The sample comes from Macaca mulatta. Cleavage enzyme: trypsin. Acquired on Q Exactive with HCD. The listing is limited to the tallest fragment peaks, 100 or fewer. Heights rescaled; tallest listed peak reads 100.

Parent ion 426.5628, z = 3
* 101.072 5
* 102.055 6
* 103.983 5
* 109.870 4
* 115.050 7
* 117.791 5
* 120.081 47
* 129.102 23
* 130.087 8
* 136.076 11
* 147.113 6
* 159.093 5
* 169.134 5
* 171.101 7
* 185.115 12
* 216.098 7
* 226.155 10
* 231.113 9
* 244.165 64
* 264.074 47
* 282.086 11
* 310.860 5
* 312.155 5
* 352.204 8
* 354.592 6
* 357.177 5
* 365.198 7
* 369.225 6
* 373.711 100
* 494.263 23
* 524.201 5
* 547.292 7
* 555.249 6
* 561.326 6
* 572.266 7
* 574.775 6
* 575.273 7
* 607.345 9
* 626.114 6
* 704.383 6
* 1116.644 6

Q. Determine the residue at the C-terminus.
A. It is lysine (K).

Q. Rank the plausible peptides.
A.
1. TNLENVLSYPK (confidence 0.99)

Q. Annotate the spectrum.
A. {"immonium E": 102.055, "y(1)-18": 129.102, "y(1)-17": 130.087, "immonium Y": 136.076, "y(1)": 147.113, "b(2)": 216.098, "y(2)-18": 226.155, "y(2)": 244.165, "b(3)-17": 312.155, "internal-NLE": 357.177, "y(4)": 494.263, "b(5)": 572.266, "y(5)": 607.345}